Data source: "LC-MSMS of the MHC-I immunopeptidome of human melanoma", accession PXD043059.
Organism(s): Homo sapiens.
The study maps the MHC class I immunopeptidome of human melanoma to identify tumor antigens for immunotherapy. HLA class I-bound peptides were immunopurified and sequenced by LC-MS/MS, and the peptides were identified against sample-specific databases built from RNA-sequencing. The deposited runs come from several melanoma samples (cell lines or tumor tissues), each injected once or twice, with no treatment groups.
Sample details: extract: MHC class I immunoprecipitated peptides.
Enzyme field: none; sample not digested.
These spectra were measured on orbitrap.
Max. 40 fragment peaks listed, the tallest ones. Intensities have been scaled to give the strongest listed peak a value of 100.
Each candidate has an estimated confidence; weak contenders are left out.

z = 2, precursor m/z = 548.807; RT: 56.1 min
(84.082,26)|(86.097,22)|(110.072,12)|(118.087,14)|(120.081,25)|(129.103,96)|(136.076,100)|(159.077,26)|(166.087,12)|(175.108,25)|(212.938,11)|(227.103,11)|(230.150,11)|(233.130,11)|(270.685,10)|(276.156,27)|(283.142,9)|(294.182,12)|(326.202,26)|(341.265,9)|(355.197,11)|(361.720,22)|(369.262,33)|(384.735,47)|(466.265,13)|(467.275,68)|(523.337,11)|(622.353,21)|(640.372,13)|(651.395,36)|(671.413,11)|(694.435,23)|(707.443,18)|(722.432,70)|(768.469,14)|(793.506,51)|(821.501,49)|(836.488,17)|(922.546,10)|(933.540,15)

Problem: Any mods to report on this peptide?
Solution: No, none.

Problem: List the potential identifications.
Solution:
1. YPEKLATKF (confident)

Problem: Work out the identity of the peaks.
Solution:
84.082	Imm-K-NH3
86.097	Imm-L/I
120.081	Imm-F
136.076	Imm-Y
166.087	y1
233.130	a2
294.182	y2
355.197	internal-PEK
466.265	y4
467.275	y8 2+
640.372	internal-PEKLAT
707.443	y6
836.488	y7
933.540	y8

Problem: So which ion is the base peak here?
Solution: Identity of m/z 136.076: Imm-Y - the immonium ion of tyrosine.

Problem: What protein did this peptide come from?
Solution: Proteasome adapter and scaffold protein ECM29 (ECPAS, Q5VYK3), residues 683 to 691.

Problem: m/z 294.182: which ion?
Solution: m/z 294.182 = y2; the last 2 residues (KF), charge 1+.